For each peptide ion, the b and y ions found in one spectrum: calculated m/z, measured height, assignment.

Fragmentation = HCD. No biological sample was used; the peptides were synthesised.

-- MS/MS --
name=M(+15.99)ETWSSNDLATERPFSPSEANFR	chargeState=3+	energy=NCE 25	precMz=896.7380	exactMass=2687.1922
| Ion m/z | intensity % | label |
| :--- | :--- | :--- |
| 175.119 | 4 | y1 |
| 277.085 | 59 | b2 |
| 378.133 | 44 | b3 |
| 507.267 | 4 | y4 |
| 564.212 | 4 | b4 |
| 769.373 | 22 | y13^2 |
| 804.892 | 19 | y14^2 |
| 861.434 | 26 | y15^2 |
| 891.394 | 74 | b15^2 |
| 975.969 | 15 | y17^2 |
| 1019.485 | 63 | y18^2 |
| 1054.495 | 7 | y9 |
| 1063.001 | 100 | y19^2 |
| 1151.548 | 7 | y10 |
| 1156.041 | 85 | y20^2 |
| 1206.564 | 70 | y21^2 |

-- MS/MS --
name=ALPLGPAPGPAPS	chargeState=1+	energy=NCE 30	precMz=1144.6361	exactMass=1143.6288
| Ion m/z | intensity % | label |
| :--- | :--- | :--- |
| 282.181 | 2 | b3 |
| 452.287 | 3 | b5 |
| 549.340 | 6 | b6 |
| 596.304 | 21 | y7 |
| 693.357 | 100 | y8 |
| 750.378 | 38 | y9 |
| 863.462 | 2 | y10 |
| 960.515 | 37 | y11 |
| 1073.599 | 2 | y12 |

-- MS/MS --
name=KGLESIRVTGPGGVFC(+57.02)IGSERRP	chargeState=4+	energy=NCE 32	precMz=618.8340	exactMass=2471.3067
| Ion m/z | intensity % | label |
| :--- | :--- | :--- |
| 116.071 | 4 | y1 |
| 186.124 | 4 | b2 |
| 214.640 | 18 | y3^2 |
| 299.208 | 2 | b3 |
| 477.910 | 5 | y13^3 |
| 561.280 | 2 | y9^2 |
| 610.329 | 7 | b18^3 |
| 610.814 | 4 | y10^2 |
| 626.854 | 4 | b13^2 |
| 628.366 | 4 | b6 |
| 653.351 | 4 | y18^3 |
| 667.835 | 4 | y12^2 |
| 676.388 | 5 | b14^2 |
| 682.362 | 14 | y19^3 |
| 716.362 | 4 | y13^2 |
| 725.376 | 20 | y20^3 |
| 744.872 | 4 | y14^2 |
| 749.922 | 4 | b15^2 |
| 763.071 | 20 | y21^3 |
| 782.078 | 100 | y22^3 |
| 786.422 | 2 | b22^3 |
| 795.396 | 4 | y15^2 |
| 844.930 | 2 | y16^2 |

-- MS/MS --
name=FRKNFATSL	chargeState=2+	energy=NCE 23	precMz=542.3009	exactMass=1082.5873
| Ion m/z | intensity % | label |
| :--- | :--- | :--- |
| 132.102 | 9 | y1 |
| 219.134 | 67 | y2 |
| 304.177 | 8 | b2 |
| 320.182 | 28 | y3 |
| 347.195 | 2 | b5^2 |
| 382.714 | 11 | b6^2 |
| 390.716 | 2 | y7^2 |
| 391.219 | 5 | y4 |
| 433.238 | 88 | b7^2 |
| 476.754 | 100 | b8^2 |
| 538.287 | 3 | y5 |
| 546.315 | 7 | b4 |
| 693.383 | 11 | b5 |
| 764.420 | 41 | b6 |
| 780.425 | 5 | y7 |
| 865.468 | 24 | b7 |
| 952.500 | 3 | b8 |

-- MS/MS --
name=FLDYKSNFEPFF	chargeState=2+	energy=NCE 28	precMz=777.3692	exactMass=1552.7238
| Ion m/z | intensity % | label |
| :--- | :--- | :--- |
| 166.086 | 21 | y1 |
| 261.160 | 20 | b2 |
| 313.155 | 26 | y2 |
| 376.187 | 15 | b3 |
| 410.207 | 100 | y3 |
| 539.250 | 9 | y4 |
| 572.769 | 8 | b9^2 |
| 621.295 | 13 | b10^2 |
| 667.345 | 5 | b5 |
| 754.377 | 6 | b6 |
| 868.420 | 5 | b7 |
| 1015.488 | 15 | y8 |
| 1144.531 | 58 | b9 |
| 1178.552 | 5 | y9 |
| 1293.579 | 15 | y10 |
| 1406.663 | 1 | y11 |

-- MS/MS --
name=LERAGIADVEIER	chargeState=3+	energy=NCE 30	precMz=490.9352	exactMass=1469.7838
| Ion m/z | intensity % | label |
| :--- | :--- | :--- |
| 175.119 | 18 | y1 |
| 209.126 | 2 | y3^2 |
| 243.134 | 3 | b2 |
| 304.162 | 15 | y2 |
| 320.692 | 3 | b6^2 |
| 323.182 | 7 | y5^2 |
| 356.211 | 2 | b7^2 |
| 399.235 | 4 | b3 |
| 413.725 | 16 | b8^2 |
| 417.246 | 57 | y3 |
| 470.272 | 3 | b4 |
| 527.294 | 24 | b5 |
| 546.288 | 100 | y4 |
| 584.322 | 6 | b11^2 |
| 614.836 | 5 | y11^2 |
| 640.378 | 37 | b6 |
| 645.357 | 35 | y5 |
| 679.357 | 7 | y12^2 |
| 711.415 | 16 | b7 |
| 760.384 | 39 | y6 |
| 826.442 | 74 | b8 |
| 831.421 | 12 | y7 |
| 925.510 | 7 | b9 |
| 1054.553 | 2 | b10 |

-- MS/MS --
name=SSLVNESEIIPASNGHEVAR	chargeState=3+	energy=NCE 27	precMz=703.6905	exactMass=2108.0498
| Ion m/z | intensity % | label |
| :--- | :--- | :--- |
| 175.071 | 5 | b2 |
| 175.119 | 2 | y1 |
| 246.156 | 2 | y2 |
| 288.155 | 29 | b3 |
| 345.224 | 2 | y3 |
| 387.224 | 13 | b4 |
| 435.215 | 3 | y8^2 |
| 470.733 | 2 | y9^2 |
| 474.267 | 2 | y4 |
| 501.267 | 2 | b5 |
| 519.260 | 77 | y10^2 |
| 575.802 | 22 | y11^2 |
| 611.326 | 1 | y5 |
| 630.309 | 5 | b6 |
| 632.344 | 7 | y12^2 |
| 668.347 | 5 | y6 |
| 696.865 | 8 | y13^2 |
| 740.381 | 22 | y14^2 |
| 782.390 | 3 | y7 |
| 804.902 | 8 | y15^2 |
| 846.384 | 2 | b8 |
| 861.924 | 28 | y16^2 |
| 869.422 | 6 | y8 |
| 911.458 | 12 | y17^2 |
| 940.460 | 3 | y9 |
| 959.468 | 2 | b9 |
| 968.000 | 1 | y18^2 |
| 1037.512 | 100 | y10 |
| 1150.596 | 11 | y11 |
| 1263.680 | 3 | y12 |